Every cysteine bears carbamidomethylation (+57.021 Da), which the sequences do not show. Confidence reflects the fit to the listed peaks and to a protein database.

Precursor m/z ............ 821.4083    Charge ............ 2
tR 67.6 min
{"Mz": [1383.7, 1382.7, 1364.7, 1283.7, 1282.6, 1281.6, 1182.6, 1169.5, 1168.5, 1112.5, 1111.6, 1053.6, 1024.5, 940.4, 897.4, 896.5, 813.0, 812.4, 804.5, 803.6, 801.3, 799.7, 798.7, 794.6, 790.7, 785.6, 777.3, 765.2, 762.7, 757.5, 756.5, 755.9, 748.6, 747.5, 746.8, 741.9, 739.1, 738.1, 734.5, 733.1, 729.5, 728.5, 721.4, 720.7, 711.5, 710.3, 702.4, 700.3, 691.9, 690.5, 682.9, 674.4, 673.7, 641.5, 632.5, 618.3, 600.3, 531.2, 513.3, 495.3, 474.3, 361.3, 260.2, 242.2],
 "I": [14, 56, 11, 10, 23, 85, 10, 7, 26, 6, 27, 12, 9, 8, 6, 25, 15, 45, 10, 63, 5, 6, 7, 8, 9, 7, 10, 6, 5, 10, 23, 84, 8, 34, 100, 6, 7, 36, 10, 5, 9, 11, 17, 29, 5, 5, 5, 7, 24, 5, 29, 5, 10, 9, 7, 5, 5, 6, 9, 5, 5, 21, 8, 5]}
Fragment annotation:
y2-H2O+	242.2
y2+	260.2
y3+	361.3
y4+	474.3
b6-H2O+	513.3
b6+	531.2
b7-H2O+	600.3
b7+	618.3
b13++	641.5
b14++	691.9
y6+	702.4
b15++	755.9
precursor-H2O++	812.4
y8+	896.5
y8+ M+1	897.4
b10+	940.4
y9+	1024.5
b11+	1053.6
y10+	1111.6
y10+ M+1	1112.5
b12+	1168.5
b12+ M+1	1169.5
y11+	1182.6
b13+	1281.6
b13+ M+1	1282.6
y12+	1283.7
b14-H2O+	1364.7
b14+	1382.7
b14+ M+1	1383.7
What it could be: {"GATETASQGHLDLTQL": "99%"}
Mods: none
Formula: C68H112N20O27
Theoretical neutral mass: 1640.8006 Da
Intensity explained: 52%
Bonds covered: 11 of 15
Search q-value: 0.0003
From protein: Collagen alpha-1(XV) chain (COL15A1, P39059)
Location: 31-46
Measured neutral mass: 1640.802 Da
Specificity: one end was not made by the enzyme

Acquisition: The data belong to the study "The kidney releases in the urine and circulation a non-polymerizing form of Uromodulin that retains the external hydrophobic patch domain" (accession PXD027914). Taxonomy: Homo sapiens. Sample conditions: method: Orbitrap Fusion Lumos, chymotrypsin digest, CID. Cleavage enzyme: chymotrypsin. The peptide ions were fragmented by CID. Fragment masses are of low resolution, good to about 0.5 m/z.